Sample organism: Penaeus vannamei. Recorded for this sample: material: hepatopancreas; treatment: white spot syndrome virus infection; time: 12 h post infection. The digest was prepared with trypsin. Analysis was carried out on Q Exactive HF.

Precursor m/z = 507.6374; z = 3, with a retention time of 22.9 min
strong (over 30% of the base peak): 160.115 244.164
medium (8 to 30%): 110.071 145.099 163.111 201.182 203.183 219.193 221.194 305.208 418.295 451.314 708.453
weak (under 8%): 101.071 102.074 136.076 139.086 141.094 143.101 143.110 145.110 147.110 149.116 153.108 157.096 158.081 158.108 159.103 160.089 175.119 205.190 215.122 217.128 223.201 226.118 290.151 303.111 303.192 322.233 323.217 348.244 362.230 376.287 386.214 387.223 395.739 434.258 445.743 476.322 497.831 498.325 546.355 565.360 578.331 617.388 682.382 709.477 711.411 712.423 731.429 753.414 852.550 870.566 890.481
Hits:
  (itraq8)-LQANPQNK(itraq8) (good, 90%)
Modified residues: an iTRAQ 8-plex tag on the N-terminus and an iTRAQ 8-plex tag on K8 | Formula: C52[13C]14H113N19[15N]2O19 | Calculated monoisotopic mass: 1519.8932 Da | Matched intensity: 9% | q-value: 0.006 | Protein match: Dolichyl-diphosphooligosaccharide--protein glycosyltransferase subunit DAD1 (C7M84_006541, A0A3R7P460) | Observed mass: 1519.890 Da | Order taken from the database: P5-Q6
Fragment matches:
451.314,y1 +K(itraq8)
565.360,y2 +N
395.739,y4²⁺ +PQ
418.295,b1 +(itraq8)-L
546.355,b2 +Q
617.388,b3 +A
731.429,b4 +N
387.223,y4-NH3²⁺
101.071,Imm-Q